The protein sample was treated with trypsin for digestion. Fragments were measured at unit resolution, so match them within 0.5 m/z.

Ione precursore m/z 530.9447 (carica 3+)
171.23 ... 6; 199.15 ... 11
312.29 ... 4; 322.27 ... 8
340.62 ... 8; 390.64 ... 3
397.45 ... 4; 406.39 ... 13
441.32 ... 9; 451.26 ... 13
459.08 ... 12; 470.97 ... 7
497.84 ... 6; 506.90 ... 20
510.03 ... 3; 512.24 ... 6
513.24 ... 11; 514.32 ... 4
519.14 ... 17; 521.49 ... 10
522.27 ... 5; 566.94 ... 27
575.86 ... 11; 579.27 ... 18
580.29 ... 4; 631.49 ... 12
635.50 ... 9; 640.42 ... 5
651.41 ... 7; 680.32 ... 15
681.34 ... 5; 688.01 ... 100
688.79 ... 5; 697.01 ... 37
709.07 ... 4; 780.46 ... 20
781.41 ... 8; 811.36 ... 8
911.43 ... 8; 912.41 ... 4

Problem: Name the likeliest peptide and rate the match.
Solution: VVIEPLEMTQEFR (0.99)

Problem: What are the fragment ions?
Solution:
- 171.23: a2
- 199.15: b2
- 312.29: b3
- 322.27: y2
- 340.62: y5++
- 390.64: b7++
- 406.39: y6++
- 441.32: b4
- 451.26: y3
- 470.97: y7++
- 497.84: b9-H2O++
- 506.90: b9++
- 566.94: y9-H2O++
- 575.86: y9++
- 579.27: y4
- 580.29: y4 13C
- 631.49: y10-H2O++
- 635.50: b11++
- 640.42: y10++
- 651.41: b6
- 680.32: y5
- 681.34: y5 13C
- 688.01: y11-H2O++
- 697.01: y11++
- 709.07: b12++
- 780.46: b7
- 781.41: b7 13C
- 811.36: y6
- 911.43: b8
- 912.41: b8 13C